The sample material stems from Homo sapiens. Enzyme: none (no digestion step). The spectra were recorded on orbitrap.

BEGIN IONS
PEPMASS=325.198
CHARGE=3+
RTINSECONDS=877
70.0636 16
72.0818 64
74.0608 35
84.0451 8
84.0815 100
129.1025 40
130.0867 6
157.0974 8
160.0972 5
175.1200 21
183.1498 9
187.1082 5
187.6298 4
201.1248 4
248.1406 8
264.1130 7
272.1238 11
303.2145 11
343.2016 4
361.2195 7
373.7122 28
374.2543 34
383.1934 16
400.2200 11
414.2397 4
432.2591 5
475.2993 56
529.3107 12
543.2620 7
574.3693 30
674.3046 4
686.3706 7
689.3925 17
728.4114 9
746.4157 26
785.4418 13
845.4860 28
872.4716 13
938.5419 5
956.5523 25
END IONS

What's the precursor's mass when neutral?
972.572 Da, from (m/z − 1.00728) × 3.

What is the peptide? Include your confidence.
  KVGDVTAKR 0.99

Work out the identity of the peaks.
immonium V (72.0818) | immonium T (74.0608) | immonium K-NH3 (84.0815) | int VG-CO (129.1025) | int VG (157.0974) | y1 (175.1200) | y3++ (187.6298) | int VT (201.1248) | int VGD (272.1238) | y2 (303.2145) | y7++ (373.7122) | y3 (374.2543) | b4-NH3 (383.1934) | b4 (400.2200) | y8-H2O++ (414.2397) | y4 (475.2993) | y5 (574.3693) | y6 (689.3925) | y7-H2O (728.4114) | y7 (746.4157) | y8 (845.4860)

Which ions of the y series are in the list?
y1, y2, y3, y4, y5, y6, y7 and y8.

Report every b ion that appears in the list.
b4.

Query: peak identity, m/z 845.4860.
The peak at m/z 845.4860 belongs to y8, i.e. the last 8 residues (VGDVTAKR), charge 1+.